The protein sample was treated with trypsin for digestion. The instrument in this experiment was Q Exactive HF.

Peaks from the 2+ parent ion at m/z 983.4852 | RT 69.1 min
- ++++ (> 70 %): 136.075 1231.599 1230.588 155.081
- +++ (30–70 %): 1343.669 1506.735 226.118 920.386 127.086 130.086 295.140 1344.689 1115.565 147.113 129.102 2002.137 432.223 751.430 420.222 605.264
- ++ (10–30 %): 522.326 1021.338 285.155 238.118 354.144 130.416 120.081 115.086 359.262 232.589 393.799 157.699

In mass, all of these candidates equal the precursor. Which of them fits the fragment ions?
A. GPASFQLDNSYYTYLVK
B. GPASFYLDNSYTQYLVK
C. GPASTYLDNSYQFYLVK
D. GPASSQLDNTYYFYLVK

B: GPASFYLDNSYTQYLVK.

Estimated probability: 99%
Peak identities: [(120.081, "immonium F"), (127.086, "a2+"), (129.102, "y1-H2O+"), (130.086, "y1-NH3+"), (136.075, "immonium Y"), (147.113, "y1+"), (155.081, "b2+"), (226.118, "b3+"), (295.140, "b4-H2O+"), (359.262, "y3+"), (522.326, "y4+"), (605.264, "b6-H2O+"), (751.430, "y6+"), (1115.565, "y9+"), (1230.588, "y10+"), (1231.599, "y10+ isotope"), (1343.669, "y11+"), (1506.735, "y12+")]